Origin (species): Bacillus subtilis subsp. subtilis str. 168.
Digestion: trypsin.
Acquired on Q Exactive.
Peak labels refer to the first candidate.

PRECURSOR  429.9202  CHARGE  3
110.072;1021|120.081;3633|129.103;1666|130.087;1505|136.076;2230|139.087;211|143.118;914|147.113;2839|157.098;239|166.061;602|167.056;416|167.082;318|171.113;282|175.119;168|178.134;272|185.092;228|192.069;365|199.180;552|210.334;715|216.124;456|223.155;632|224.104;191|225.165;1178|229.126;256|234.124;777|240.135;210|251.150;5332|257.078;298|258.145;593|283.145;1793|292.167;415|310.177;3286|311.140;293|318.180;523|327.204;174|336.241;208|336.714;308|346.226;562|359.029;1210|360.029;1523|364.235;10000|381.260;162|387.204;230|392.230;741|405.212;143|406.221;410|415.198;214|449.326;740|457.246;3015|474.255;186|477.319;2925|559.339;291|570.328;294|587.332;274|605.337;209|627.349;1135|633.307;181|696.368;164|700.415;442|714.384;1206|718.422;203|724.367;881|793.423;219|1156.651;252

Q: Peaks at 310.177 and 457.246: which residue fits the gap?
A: That is a gap of 147.069, so it matches phenylalanine (F) (residue mass 147.068).

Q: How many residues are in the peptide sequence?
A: Its length is 11 residues.

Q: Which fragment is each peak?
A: 110.072: Imm-H, 120.081: Imm-F, 129.103: y1-H2O, 130.087: y1-NH3, 136.076: Imm-Y, 143.118: internal GI-CO, 147.113: y1, 157.098: internal PS-CO, 167.082: internal PS-H2O, 171.113: internal GI, 185.092: internal PS, 223.155: a2, 229.126: y3^2+, 240.135: internal SGI-H2O, 251.150: b2, 258.145: internal SGI, 283.145: internal FY-CO, 292.167: y2-H2O, 310.177: y2, 311.140: internal FY, 318.180: internal GIF, 336.241: a3, 346.226: b3-H2O, 364.235: b3, 405.212: internal SGIF, 406.221: y7^2+, 449.326: a4, 457.246: y3, 477.319: b4, 570.328: y4, 627.349: y5, 696.368: y6-H2O, 700.415: b7-H2O, 714.384: y6, 718.422: b7, 793.423: y7-H2O, 1156.651: y10-H2O

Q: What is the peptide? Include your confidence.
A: LHLIPSGIFYK (prob. 0.99)

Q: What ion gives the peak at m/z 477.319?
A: m/z 477.319 is identified as b4, representing the first 4 residues (LHLI), charge 1+.

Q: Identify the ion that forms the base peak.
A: m/z 364.235 is b3: the first 3 residues (LHL), charge 1+.